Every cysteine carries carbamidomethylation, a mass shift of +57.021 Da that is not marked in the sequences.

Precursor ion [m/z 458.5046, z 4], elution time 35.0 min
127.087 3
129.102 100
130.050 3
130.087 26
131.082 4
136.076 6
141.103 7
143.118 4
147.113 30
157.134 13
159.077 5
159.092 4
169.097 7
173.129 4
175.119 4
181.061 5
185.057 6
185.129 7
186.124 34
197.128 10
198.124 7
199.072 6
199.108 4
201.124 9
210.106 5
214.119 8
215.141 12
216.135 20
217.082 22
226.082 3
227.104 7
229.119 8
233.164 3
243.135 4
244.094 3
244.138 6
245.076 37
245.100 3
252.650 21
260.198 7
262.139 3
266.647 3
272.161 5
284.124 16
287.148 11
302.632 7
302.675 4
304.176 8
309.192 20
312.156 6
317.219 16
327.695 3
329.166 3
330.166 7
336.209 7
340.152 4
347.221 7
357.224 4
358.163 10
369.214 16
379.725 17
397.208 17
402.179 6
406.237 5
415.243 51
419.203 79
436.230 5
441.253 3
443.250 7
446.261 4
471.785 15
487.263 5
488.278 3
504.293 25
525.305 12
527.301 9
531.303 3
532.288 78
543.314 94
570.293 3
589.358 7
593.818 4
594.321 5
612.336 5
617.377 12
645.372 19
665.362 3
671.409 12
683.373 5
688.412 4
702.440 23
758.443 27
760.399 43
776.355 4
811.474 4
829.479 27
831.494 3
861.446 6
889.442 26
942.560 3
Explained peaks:
* 147.11 = y1
* 260.20 = y2
* 317.22 = y3
* 446.26 = y4
* 543.31 = y5
* 272.16 = y5^2+
* 671.41 = y6
* 336.21 = y6^2+
* 758.44 = y7
* 379.73 = y7^2+
* 829.48 = y8
* 415.24 = y8^2+
* 942.56 = y9
* 471.79 = y9^2+
* 593.82 = y11^2+
* 304.18 = b2
* 419.20 = b3
* 210.11 = b3^2+
* 532.29 = b4
* 266.65 = b4^2+
* 645.37 = b5
* 760.40 = b6
* 889.44 = b7
* 129.10 = y1-H2O
* 130.09 = y1-NH3
* 525.31 = y5-H2O
* 327.70 = y6-NH3^2+
* 811.47 = y8-H2O
* 406.24 = y8-H2O^2+
* 527.30 = y10-H2O^2+
* 287.15 = b2-NH3
* 402.18 = b3-NH3
* 504.29 = a4
* 617.38 = a5
* 861.45 = a7
* 131.08 = int. AS-CO
* 157.13 = int. LA-CO
* 159.08 = int. AS
* 185.13 = int. LA
* 198.12 = int. SK-H2O
* 199.11 = int. PE-CO
* 201.12 = int. DI-CO
* 215.14 = int. EL-CO
* 216.14 = int. SK
* 217.08 = int. DE-CO
* 227.10 = int. PE
* 229.12 = int. DI
* 243.14 = int. EL
* 245.08 = int. DE
* 284.12 = int. PEG
* 340.15 = int. LDE-H2O
* 358.16 = int. LDE
* 397.21 = int. PEGI
* 594.32 = y11^2+ 13C
Putative peptide: FRDILDELASKPEGIK (99%)
Modifications: none | Chemical formula: C82H135N21O26 | Monoisotopic mass: 1829.9887 Da | Explained intensity: 76% | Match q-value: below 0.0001 | Protein: PUR alpha protein (EmuJ_000780600, A0A068YD29) | Location: 216-231 | Neutral mass: 1829.989 Da

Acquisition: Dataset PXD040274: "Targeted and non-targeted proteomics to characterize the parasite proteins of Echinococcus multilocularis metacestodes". The sample was taken from Echinococcus multilocularis. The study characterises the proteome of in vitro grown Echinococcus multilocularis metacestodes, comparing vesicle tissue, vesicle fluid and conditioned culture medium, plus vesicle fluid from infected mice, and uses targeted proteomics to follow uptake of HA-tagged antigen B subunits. Sample details: material: metacestode vesicle tissue; method: nanoLC C18, Q Exactive, data-dependent label-free. The protease here was trypsin. Fragmentation used: HCD.